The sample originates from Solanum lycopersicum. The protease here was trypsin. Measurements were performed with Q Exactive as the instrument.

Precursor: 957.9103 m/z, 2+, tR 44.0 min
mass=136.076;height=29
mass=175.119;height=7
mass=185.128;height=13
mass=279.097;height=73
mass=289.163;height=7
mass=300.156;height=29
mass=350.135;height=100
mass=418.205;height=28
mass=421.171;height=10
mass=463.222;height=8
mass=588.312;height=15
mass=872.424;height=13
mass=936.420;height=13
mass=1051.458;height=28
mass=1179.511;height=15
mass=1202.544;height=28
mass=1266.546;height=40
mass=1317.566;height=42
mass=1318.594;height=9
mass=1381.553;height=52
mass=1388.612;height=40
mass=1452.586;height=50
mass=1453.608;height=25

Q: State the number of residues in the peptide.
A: Residues: 17.

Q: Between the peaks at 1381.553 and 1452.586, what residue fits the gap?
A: The step is 71.033; alanine (A) has residue mass 71.037 and matches it.

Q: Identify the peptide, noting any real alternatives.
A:
- YDALADSQDNSM(+15.99)GLENR, almost certain

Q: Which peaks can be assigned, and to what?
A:
  175.119 y1
  289.163 y2
  418.205 y3
  588.312 y5
  936.420 y8
  1051.458 y9
  1179.511 y10
  1266.546 y11
  1381.553 y12
  1452.586 y13
  279.097 b2
  350.135 b3
  463.222 b4
  872.424 y8-CH4SO
  1202.544 y11-CH4SO
  1317.566 y12-CH4SO
  1388.612 y13-CH4SO
  185.128 internal AL
  300.156 internal DAL
  136.076 Y immonium

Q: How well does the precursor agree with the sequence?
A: Compared with the calculated m/z (957.9103), the error amounts to 0.0 ppm.

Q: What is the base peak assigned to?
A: m/z 350.135: b3, the first 3 residues (YDA), charge 1+.